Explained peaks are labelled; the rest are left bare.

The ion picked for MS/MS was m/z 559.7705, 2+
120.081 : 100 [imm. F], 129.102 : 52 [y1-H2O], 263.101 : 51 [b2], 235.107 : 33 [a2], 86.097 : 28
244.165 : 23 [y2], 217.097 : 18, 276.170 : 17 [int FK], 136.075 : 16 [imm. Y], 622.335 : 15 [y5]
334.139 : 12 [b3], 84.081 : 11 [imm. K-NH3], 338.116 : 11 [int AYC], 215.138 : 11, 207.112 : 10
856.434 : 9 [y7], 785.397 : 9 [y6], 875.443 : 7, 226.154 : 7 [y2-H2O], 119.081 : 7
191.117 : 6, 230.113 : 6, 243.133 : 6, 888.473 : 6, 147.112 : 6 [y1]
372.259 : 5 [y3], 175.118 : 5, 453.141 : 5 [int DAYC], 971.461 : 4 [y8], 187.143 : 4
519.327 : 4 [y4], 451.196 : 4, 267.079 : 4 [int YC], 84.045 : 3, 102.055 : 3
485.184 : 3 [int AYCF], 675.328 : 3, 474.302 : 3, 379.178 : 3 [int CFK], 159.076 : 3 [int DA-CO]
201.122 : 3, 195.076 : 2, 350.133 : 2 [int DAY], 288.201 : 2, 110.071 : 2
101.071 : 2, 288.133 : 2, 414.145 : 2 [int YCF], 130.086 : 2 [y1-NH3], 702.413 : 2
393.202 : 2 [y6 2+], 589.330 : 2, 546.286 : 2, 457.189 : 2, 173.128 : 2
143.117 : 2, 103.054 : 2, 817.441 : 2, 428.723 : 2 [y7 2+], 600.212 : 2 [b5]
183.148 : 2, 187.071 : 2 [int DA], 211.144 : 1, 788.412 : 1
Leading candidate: FDAYCFKPK
P(correct): 99%
Other possibilities: nothing close
Formula: C54H75N11O13S | Explained intensity: 72% | Backbone bonds with an ion: 8 of 8 | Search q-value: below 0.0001 | Organism: Homo sapiens | Measured neutral mass: 1117.526 Da

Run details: The sample is from Homo sapiens. Experimental condition: material: brain tissue, Brodmann area 39; extract: sarkosyl-insoluble fraction; clinical group: progressive supranuclear palsy. enzyme=trypsin. Fragmentation: HCD; instrument: Q Exactive HF.